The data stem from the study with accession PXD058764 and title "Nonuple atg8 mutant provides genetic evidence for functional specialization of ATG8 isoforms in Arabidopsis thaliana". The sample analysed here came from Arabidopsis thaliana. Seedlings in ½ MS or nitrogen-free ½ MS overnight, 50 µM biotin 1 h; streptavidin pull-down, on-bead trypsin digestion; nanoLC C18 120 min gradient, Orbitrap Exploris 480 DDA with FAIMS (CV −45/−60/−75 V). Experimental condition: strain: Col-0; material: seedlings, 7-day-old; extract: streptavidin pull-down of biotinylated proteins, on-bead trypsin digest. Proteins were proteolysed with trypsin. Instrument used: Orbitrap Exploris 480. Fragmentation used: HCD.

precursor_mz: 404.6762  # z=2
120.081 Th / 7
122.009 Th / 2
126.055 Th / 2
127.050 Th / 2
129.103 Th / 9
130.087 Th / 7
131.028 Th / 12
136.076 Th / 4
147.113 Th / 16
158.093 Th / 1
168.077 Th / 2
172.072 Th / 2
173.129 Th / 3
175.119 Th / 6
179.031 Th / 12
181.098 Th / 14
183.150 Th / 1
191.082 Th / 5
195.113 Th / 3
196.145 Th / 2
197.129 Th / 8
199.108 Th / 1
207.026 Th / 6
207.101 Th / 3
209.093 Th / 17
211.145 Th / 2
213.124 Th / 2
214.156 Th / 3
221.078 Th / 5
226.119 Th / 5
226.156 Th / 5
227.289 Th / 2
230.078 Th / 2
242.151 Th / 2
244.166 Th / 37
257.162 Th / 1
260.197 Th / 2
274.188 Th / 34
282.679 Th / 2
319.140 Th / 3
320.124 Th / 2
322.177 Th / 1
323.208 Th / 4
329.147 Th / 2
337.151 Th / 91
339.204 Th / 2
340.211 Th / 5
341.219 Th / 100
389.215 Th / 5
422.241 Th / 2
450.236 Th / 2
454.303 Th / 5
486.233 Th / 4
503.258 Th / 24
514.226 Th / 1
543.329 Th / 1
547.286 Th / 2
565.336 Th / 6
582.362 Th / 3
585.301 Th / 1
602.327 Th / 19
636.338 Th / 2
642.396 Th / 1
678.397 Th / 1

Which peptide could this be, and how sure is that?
{"GC[Methylthio]VNDVR": "98%"}

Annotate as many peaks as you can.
{"y1": 175.119, "y2": 274.188, "y3": 389.215, "y4": 503.258, "y5": 602.327, "b2": 207.026, "y1-NH3": 158.093, "y2-NH3": 257.162, "y4-NH3": 486.233, "y5-NH3": 585.301, "a2": 179.031, "internal VND": 329.147}

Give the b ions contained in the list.
b2.

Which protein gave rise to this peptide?
Metacaspase-4 (AMC4, O64517), residues 21 to 27 (shared; other genes: 4).

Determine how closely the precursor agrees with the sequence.
Expected m/z 404.6756; deviation +1.4 ppm.

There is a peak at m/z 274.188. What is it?
That's y2 at m/z 274.188, in other words the last 2 residues (VR), charge 1+.